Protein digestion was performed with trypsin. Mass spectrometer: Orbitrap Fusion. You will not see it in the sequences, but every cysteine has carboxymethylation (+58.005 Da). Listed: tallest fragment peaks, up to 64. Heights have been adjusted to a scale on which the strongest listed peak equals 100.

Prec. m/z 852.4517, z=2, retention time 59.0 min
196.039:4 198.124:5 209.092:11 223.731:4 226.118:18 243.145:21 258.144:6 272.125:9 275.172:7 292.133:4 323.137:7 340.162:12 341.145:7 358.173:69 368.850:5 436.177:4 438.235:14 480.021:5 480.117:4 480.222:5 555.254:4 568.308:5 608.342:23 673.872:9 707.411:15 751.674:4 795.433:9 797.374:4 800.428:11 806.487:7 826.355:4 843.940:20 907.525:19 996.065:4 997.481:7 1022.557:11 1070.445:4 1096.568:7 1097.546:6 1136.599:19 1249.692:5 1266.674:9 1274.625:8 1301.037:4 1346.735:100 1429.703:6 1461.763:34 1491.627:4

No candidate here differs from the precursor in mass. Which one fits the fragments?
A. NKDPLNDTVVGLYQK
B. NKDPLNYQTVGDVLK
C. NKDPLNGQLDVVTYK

Answer: A (NKDPLNDTVVGLYQK).

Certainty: 99%
Interpreted peaks: [(226.118, "b2-NH3"), (243.145, "b2"), (258.144, "y2-NH3"), (275.172, "y2"), (340.162, "b3-H2O"), (341.145, "b3-NH3"), (358.173, "b3"), (438.235, "y3"), (568.308, "b5"), (608.342, "y5"), (673.872, "y12^2"), (707.411, "y6"), (795.433, "y14^2"), (797.374, "b7"), (806.487, "y7"), (843.940, "parent-NH3^2"), (907.525, "y8"), (1022.557, "y9"), (1096.568, "b10"), (1136.599, "y10"), (1249.692, "y11"), (1266.674, "b12"), (1346.735, "y12"), (1461.763, "y13")]